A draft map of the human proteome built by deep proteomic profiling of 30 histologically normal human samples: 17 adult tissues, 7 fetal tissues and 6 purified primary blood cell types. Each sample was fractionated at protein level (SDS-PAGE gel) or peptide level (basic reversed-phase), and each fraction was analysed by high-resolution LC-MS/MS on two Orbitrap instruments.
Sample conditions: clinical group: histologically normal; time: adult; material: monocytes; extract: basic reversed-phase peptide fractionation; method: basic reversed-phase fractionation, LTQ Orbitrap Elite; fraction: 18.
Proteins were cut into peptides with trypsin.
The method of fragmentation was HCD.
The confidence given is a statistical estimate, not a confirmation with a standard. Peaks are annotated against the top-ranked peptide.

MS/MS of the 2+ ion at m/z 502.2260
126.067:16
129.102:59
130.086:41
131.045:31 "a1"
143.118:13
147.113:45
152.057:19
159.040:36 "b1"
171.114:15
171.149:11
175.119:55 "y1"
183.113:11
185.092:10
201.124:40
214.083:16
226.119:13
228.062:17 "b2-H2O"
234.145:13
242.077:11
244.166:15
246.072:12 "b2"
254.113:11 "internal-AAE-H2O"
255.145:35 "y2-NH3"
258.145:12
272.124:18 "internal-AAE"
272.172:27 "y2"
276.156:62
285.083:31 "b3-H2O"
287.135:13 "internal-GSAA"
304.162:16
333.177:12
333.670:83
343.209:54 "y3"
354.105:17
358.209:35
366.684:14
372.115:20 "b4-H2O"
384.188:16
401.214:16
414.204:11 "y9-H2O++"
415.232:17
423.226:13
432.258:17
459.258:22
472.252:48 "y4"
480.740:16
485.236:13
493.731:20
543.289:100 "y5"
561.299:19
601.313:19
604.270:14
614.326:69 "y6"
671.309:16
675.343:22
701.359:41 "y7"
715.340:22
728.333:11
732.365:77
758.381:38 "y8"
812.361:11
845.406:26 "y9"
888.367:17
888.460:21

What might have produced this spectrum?
[+43.0058]-DSGSAAEAPR
Chance of being right: 0.99
Also possible: none in contention

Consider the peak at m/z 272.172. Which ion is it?
m/z 272.172 is y2: the last 2 residues (PR), charge 1+.

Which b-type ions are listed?
b1 and b2.

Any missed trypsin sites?
None.